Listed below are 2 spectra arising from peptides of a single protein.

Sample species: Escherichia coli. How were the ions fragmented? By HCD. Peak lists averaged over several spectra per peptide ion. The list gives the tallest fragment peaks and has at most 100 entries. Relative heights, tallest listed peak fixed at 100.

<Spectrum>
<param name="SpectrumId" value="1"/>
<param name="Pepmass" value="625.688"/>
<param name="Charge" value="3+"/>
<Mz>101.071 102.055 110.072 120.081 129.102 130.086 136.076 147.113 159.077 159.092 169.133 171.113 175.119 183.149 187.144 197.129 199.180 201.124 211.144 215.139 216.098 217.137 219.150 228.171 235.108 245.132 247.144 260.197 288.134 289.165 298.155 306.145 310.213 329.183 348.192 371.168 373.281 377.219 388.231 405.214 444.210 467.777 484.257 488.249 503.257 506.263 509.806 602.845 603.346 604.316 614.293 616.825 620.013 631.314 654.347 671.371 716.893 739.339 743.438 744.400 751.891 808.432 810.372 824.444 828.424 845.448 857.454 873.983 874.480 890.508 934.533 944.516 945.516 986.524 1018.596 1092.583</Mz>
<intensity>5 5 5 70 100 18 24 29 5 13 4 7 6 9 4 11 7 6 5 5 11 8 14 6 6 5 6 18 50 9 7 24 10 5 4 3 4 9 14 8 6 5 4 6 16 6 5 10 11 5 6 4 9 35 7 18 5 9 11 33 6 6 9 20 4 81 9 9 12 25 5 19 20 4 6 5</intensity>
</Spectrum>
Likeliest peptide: KVSQLDWKFNNAAIIK, probability 99%
Fragment ions: 147.11 y1; 260.20 y2; 373.28 y3; 187.14 y3²⁺; 743.44 y7; 890.51 y8; 1018.60 y9; 509.81 y9²⁺; 602.85 y10²⁺; 716.89 y12²⁺; 824.44 y14²⁺; 873.98 y15²⁺; 228.17 b2; 671.37 b6; 857.45 b7; 751.89 b13²⁺; 808.43 b14²⁺; 129.10 y1-H2O; 130.09 y1-NH3; 211.14 b2-NH3; 654.35 b6-NH3; 620.01 precursor-NH3³⁺; 329.18 int(SQL); 371.17 int(NNAA); 444.21 int(SQLD); 101.07 Q immonium; 120.08 F immonium; 159.09 W immonium; 603.35 y10²⁺ M+1; 874.48 y15²⁺ M+1

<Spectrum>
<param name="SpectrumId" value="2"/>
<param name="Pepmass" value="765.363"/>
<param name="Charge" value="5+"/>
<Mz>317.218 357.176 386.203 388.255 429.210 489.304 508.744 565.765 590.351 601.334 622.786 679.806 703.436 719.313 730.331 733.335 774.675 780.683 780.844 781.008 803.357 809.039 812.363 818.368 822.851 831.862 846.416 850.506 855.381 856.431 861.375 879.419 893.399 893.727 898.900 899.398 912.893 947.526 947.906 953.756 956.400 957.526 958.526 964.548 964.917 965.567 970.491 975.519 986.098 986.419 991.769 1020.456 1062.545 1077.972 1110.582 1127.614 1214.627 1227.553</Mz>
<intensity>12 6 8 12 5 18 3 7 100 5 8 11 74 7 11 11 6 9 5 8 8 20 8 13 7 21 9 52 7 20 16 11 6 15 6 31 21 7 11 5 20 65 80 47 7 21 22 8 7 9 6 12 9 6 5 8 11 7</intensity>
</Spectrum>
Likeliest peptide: KGNTSLYDHNNNTSDYSKN(deam)GAGIENYNFITTAGLK, probability 95%
Fragment ions: 317.22 y3; 388.26 y4; 489.30 y5; 590.35 y6; 703.44 y7; 850.51 y8; 964.55 y9; 1127.61 y10; 601.33 b6; 879.42 b8; 508.74 b9²⁺; 565.77 b10²⁺; 622.79 b11²⁺; 679.81 b12²⁺; 730.33 b13²⁺; 912.89 b16²⁺; 1020.46 b18²⁺; 1077.97 b19²⁺; 780.68 b22³⁺; 818.37 b23³⁺; 899.40 b25³⁺; 953.76 b26³⁺; 991.77 b27³⁺; 947.53 y9-NH3; 1110.58 y10-NH3; 822.85 b15-NH3²⁺; 357.18 int(IEN); 781.01 b22³⁺ M+1; 965.57 y9 M+1

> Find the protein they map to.
Protease 7 (ompT, P09169).

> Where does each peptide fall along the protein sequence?
KVSQLDWKFNNAAIIK (58-73), KGNTSLYDHNNNTSDYSKNGAGIENYNFITTAGLK (280-314).

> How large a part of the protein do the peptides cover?
51 of 317 residues; coverage 16%.